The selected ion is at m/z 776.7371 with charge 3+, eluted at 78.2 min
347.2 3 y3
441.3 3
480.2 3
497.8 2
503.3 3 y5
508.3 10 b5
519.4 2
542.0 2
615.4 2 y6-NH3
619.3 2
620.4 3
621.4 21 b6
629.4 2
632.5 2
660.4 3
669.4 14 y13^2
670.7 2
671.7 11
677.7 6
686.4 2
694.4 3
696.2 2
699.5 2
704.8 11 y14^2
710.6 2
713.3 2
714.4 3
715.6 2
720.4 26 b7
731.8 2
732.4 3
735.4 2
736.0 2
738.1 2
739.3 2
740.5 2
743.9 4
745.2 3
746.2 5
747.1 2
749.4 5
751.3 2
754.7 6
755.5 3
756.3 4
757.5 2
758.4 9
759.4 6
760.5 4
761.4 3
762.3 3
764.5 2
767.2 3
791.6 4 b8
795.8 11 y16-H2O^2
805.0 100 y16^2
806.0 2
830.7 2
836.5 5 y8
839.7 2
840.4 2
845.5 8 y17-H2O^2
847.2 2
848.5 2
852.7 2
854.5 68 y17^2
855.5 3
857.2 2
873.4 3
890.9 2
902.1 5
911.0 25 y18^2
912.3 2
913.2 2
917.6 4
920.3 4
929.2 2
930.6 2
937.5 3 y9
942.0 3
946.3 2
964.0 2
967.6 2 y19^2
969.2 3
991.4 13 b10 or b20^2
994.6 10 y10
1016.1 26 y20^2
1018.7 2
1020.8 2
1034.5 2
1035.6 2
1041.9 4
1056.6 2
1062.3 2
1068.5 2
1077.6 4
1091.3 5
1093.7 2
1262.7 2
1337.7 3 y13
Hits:
1) (-17.03)-QSVPLLVAEAPFVGTGM(+15.99)EGVTAR | 0.99
Mods: cyclisation to pyroglutamate on the N-terminus and oxidation on M17; Calculated mass: 2327.1831 Da; Precursor mass error: +2.7 ppm; Bonds covered: 13 of 22; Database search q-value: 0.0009; Precursor neutral mass: 2327.189 Da; Residues whose order the peaks leave open: Q1-V3, P11-V13, G16-E18, G19-V20, T21-R23

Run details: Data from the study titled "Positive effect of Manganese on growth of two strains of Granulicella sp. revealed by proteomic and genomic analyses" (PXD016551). The sample was prepared from Granulicella sp. Sample conditions: strain: WH15; genome: CP042596; material: cells (cytosolic protein extract); time: day 4 of growth; medium: PSYL5 medium. enzyme=trypsin. Peptides were fragmented with CID and the spectra were recorded on LTQ Orbitrap Velos. Fragment m/z values are accurate only to about 0.5.